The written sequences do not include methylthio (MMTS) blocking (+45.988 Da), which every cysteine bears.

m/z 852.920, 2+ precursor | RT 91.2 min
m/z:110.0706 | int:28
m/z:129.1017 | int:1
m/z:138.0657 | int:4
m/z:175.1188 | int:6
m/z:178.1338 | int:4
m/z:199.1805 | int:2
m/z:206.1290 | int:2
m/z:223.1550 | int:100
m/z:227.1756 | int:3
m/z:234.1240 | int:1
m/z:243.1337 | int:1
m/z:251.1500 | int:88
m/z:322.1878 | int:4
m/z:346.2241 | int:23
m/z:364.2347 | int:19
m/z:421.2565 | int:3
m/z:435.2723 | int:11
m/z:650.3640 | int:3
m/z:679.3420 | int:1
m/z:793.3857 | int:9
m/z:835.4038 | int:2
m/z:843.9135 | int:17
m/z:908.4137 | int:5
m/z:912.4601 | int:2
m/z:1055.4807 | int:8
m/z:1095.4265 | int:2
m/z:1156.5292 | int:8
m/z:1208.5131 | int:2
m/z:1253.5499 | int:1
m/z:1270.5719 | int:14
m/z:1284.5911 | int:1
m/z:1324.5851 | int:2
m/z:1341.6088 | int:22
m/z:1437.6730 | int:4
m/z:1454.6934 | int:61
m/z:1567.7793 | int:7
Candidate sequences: {"HILANTFDNEEVFR": "firm"}
Monoisotopic mass: 1703.8267 Da
Share of listed intensity explained: 96%
Bonds covered: 12 of 13
Protein match: GLOBIN domain-containing protein (HPBE_LOCUS208, A0A183F277)
Protein's organism: Heligmosomoides polygyrus
Measured neutral mass: 1703.825 Da
Residues whose order the peaks leave open: none
Annotation:
m/z:110.0706 | int:28 | annotation:Imm-H
m/z:129.1017 | int:1 | annotation:?
m/z:138.0657 | int:4 | annotation:?
m/z:175.1188 | int:6 | annotation:y1+
m/z:178.1338 | int:4 | annotation:?
m/z:199.1805 | int:2 | annotation:IL-CO internal
m/z:206.1290 | int:2 | annotation:?
m/z:223.1550 | int:100 | annotation:a2+
m/z:227.1756 | int:3 | annotation:IL internal
m/z:234.1240 | int:1 | annotation:?
m/z:243.1337 | int:1 | annotation:?
m/z:251.1500 | int:88 | annotation:b2+
m/z:322.1878 | int:4 | annotation:y2+
m/z:346.2241 | int:23 | annotation:b3-H2O+
m/z:364.2347 | int:19 | annotation:b3+
m/z:421.2565 | int:3 | annotation:y3+
m/z:435.2723 | int:11 | annotation:b4+
m/z:650.3640 | int:3 | annotation:b6+
m/z:679.3420 | int:1 | annotation:y5+
m/z:793.3857 | int:9 | annotation:y6+
m/z:835.4038 | int:2 | annotation:?
m/z:843.9135 | int:17 | annotation:precursor-H2O++
m/z:908.4137 | int:5 | annotation:y7+
m/z:912.4601 | int:2 | annotation:b8+
m/z:1055.4807 | int:8 | annotation:y8+
m/z:1095.4265 | int:2 | annotation:?
m/z:1156.5292 | int:8 | annotation:y9+
m/z:1208.5131 | int:2 | annotation:?
m/z:1253.5499 | int:1 | annotation:y10-NH3+
m/z:1270.5719 | int:14 | annotation:y10+
m/z:1284.5911 | int:1 | annotation:b11+
m/z:1324.5851 | int:2 | annotation:y11-NH3+
m/z:1341.6088 | int:22 | annotation:y11+
m/z:1437.6730 | int:4 | annotation:y12-NH3+
m/z:1454.6934 | int:61 | annotation:y12+
m/z:1567.7793 | int:7 | annotation:y13+

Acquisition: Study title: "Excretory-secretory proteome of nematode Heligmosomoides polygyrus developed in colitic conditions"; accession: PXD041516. The sample originates from Heligmosomoides polygyrus bakeri. Protein cleavage by trypsin. Data were collected on LTQ Orbitrap Elite.